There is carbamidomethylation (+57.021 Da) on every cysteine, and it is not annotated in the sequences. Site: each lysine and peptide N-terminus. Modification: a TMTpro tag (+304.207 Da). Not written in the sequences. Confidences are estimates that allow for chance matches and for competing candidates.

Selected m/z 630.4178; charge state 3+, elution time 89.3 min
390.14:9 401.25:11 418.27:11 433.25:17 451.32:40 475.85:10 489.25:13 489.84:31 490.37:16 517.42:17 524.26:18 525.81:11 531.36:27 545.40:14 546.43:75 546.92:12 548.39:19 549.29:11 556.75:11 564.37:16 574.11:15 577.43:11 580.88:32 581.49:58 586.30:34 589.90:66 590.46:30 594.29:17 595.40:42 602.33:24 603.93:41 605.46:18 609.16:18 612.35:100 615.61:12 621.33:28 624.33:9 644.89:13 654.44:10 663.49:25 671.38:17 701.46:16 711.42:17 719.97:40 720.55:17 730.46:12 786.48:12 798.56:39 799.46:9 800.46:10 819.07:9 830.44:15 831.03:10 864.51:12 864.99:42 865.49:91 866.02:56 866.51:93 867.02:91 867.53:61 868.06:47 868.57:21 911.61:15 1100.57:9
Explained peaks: 433.25 y1-H2O or b2²⁺; 451.32 y1; 489.84 b3²⁺; 546.43 b4²⁺ or y2-H2O; 564.37 y2; 589.90 b5²⁺; 663.49 b6²⁺; 711.42 y3; 719.97 b7²⁺; 798.56 y4; 799.46 y4 13C; 865.49 b2; 911.61 y5
First choice: KQLLSFLK (secure, 99%)
Mods: only the fixed ones; Calculated mass: 1888.2331 Da; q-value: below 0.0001; Protein: DNA helicase RecQ (KY5_4721, A0A291QDG1); Protein positions: 237-244; Species: Streptomyces formicae

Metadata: Species of origin: Streptomyces formicae. Recorded for this sample: material: whole-cell biomass; medium: SFM agar; time: 5 days growth. Proteolysis was carried out with trypsin. Which instrument and fragmentation? Orbitrap Eclipse and CID. Expect fragment mass errors of up to 0.5 m/z.